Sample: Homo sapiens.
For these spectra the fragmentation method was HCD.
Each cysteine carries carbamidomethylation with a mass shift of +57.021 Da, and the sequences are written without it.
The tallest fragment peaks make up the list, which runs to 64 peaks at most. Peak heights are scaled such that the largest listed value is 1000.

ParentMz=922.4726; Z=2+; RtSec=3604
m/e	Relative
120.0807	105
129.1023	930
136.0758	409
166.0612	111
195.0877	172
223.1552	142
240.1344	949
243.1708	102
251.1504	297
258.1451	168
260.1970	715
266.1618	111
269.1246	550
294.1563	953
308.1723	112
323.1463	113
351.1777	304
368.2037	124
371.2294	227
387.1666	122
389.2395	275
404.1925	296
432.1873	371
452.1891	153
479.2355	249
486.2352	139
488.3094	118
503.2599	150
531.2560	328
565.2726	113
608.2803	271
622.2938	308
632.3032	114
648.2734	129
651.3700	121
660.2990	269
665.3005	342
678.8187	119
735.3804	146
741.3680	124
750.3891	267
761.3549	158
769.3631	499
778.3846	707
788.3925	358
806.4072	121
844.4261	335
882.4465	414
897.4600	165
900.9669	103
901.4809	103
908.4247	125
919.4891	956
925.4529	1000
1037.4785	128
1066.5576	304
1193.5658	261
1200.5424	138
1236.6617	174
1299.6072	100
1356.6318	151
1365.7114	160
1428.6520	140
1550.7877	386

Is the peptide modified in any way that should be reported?
Yes. What should be reported: carbamylation on the N-terminus.

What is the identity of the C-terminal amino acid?
L/I, leucine or isoleucine.

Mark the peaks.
{"120.0807": "immonium F", "129.1023": "a1", "136.0758": "immonium Y", "195.0877": "internal-HG", "240.1344": "internal-EK-H2O", "243.1708": "y2-NH3", "258.1451": "internal-EK", "260.1970": "y2", "266.1618": "a2", "269.1246": "internal-PGN", "294.1563": "b2", "323.1463": "internal-HGQ", "351.1777": "b3", "371.2294": "y3-H2O", "389.2395": "y3", "432.1873": "internal-PGNY", "452.1891": "internal-HGQE", "479.2355": "b4", "488.3094": "y4", "531.2560": "internal-PGNYV", "608.2803": "b5", "648.2734": "b6-NH3", "651.3700": "y5", "660.2990": "internal-PGNYVE", "665.3005": "b6", "678.8187": "b12^2+", "750.3891": "a7", "761.3549": "b7-NH3", "778.3846": "b7", "844.4261": "y15^2+", "897.4600": "a8", "901.4809": "y8-H2O", "908.4247": "b8-NH3", "919.4891": "y8", "925.4529": "b8", "1066.5576": "y9", "1193.5658": "b11", "1236.6617": "y11", "1356.6318": "b12", "1365.7114": "y12", "1550.7877": "y14"}

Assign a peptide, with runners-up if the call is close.
[+43.0058]-LHGQEGLFPGNYVEKI
Chance of being right: 99%

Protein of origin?
Unconventional myosin-If (MYO1F, O00160), residues 1083 to 1098.

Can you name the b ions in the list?
b2, b3, b4, b5, b6, b7, b8, b11 and b12.

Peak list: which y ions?
y2, y3, y4, y5, y8, y9, y11, y12, y14 and y15.